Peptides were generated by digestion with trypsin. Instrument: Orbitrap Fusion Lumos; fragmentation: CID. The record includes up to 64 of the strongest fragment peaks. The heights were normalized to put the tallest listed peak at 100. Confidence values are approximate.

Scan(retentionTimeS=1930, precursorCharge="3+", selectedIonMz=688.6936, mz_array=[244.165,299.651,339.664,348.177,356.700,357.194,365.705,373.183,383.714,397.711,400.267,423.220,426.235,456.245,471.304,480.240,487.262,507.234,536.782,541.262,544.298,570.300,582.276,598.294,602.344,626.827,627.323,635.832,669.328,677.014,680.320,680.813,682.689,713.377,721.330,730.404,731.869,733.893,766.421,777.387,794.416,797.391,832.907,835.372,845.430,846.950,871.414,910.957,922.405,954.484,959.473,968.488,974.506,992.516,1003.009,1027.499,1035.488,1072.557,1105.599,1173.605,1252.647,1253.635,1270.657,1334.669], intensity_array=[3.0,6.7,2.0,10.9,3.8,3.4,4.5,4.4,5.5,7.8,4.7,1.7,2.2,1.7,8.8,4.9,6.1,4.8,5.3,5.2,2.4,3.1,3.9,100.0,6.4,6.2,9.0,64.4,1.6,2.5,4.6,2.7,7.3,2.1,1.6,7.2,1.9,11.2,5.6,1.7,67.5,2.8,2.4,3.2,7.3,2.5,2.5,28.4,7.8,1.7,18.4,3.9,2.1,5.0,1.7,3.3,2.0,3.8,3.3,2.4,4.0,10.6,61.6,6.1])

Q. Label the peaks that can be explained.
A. 244.165 is y2 | 400.267 is y3 | 471.304 is y4 | 602.344 is y5 | 730.404 is y6 | 365.705 is y6 2+ | 845.430 is y7 | 423.220 is y7 2+ | 959.473 is y8 | 480.240 is y8 2+ | 1072.557 is y9 | 536.782 is y9 2+ | 1173.605 is y10 | 1270.657 is y11 | 635.832 is y11 2+ | 733.893 is y13 2+ | 954.484 is y17 2+ | 373.183 is b3 | 598.294 is b5 | 299.651 is b5 2+ | 348.177 is b6 2+ | 794.416 is b7 | 397.711 is b7 2+ | 992.516 is b9 | 1105.599 is b10 | 1334.669 is b12 | 731.869 is b13 2+ | 797.391 is b14 2+ | 832.907 is b15 2+ | 910.957 is b16 2+ | 713.377 is y6-NH3 | 357.194 is y6-NH3 2+ | 1252.647 is y11-H2O | 1253.635 is y11-NH3 | 626.827 is y11-H2O 2+ | 627.323 is y11-NH3 2+ | 339.664 is b6-NH3 2+ | 777.387 is b7-NH3 | 974.506 is b9-H2O | 544.298 is b10-H2O 2+ | 570.300 is a5 | 766.421 is a7 | 682.689 is parent-H2O 3+ | 426.235 is internal PTLN | 541.262 is internal PTLND

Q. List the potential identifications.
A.
1. RESPQPVPTLNDQMARPK (prob. 0.99)

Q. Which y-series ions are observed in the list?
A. y2, y3, y4, y5, y6, y7, y8, y9, y10, y11, y13 and y17.

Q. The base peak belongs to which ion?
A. The peak at m/z 598.294 comes from b5, that is, the first 5 residues (RESPQ), charge 1+.

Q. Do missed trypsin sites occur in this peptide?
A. 1, after R1.

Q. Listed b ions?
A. b3, b5, b6, b7, b9, b10, b12, b13, b14, b15 and b16.